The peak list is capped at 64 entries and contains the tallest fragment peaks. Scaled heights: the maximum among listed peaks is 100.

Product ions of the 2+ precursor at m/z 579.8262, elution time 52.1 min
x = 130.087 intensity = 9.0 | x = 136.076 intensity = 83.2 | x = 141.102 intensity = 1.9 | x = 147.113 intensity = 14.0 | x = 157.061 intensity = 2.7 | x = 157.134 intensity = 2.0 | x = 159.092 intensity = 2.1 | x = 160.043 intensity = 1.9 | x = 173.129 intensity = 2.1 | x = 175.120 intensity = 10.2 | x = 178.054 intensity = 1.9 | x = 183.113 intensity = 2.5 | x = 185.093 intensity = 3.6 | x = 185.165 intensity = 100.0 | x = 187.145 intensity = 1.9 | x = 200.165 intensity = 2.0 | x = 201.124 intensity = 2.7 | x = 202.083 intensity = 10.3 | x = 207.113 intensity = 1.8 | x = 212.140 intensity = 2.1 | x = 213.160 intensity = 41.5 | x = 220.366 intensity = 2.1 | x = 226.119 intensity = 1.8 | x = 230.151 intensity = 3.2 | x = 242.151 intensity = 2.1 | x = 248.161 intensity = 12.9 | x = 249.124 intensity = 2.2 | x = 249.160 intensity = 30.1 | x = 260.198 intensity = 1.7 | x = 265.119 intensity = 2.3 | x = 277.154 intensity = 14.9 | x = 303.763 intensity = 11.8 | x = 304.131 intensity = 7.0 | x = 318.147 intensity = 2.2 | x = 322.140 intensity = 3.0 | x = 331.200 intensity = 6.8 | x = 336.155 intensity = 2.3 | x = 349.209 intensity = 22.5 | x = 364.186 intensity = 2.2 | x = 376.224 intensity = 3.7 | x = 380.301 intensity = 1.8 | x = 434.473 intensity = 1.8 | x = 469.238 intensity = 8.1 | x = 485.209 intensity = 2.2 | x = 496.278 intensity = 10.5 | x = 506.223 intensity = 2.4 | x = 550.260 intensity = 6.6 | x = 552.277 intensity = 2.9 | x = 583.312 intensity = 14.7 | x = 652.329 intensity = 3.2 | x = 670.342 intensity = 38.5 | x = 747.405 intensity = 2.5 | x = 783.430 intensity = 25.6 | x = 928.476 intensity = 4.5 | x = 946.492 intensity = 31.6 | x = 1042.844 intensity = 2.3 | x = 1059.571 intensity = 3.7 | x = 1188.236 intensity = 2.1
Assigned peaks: 147.113 = y_1 +K, 248.161 = y_2 +T, 349.209 = y_3 +T, 496.278 = y_4 +F, 583.312 = y_5 +S, 670.342 = y_6 +S, 783.430 = y_7 +L, 946.492 = y_8 +Y, 1059.571 = y_9 +L, 213.160 = b_2 +VL, 376.224 = b_3 +Y, 130.087 = y_1-NH3, 230.151 = y_2-H2O, 331.200 = y_3-H2O, 652.329 = y_6-H2O, 928.476 = y_8-H2O, 185.165 = a_2, 173.129 = internal LS-CO, 183.113 = internal LS-H2O, 201.124 = internal LS, 249.124 = internal FT, 249.160 = internal LY-CO, 277.154 = internal LY, 304.131 = internal SSF-H2O, 318.147 = internal SFT-H2O, 322.140 = internal SSF, 336.155 = internal SFT, 364.186 = internal YLS, 136.076 = Imm-Y
Ranked matches:
1) VLYLSSFTTK 0.99
Calculated monoisotopic mass: 1157.6332 Da; Mass error: +4.0 ppm; Bonds covered: 9 of 9; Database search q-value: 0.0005; From protein: Thy-1 membrane glycoprotein (THY1, A0A9L0TJ45); Location: 134-143; Species: Equus caballus

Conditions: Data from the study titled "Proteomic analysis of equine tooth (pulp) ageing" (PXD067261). The biological source of the sample is Equus caballus. Label-free proteomics of horse cheek tooth dental pulp to characterise protein changes with ageing and dental disease. Teeth came from mature adult, old healthy and diseased (apical infection) horses, with old healthy teeth as age-matched controls for disease. Recorded for this sample: material: dental pulp of cheek tooth; extract: guanidine hydrochloride extract. Proteolytic enzyme: trypsin. Acquisition instrument: Q Exactive HF.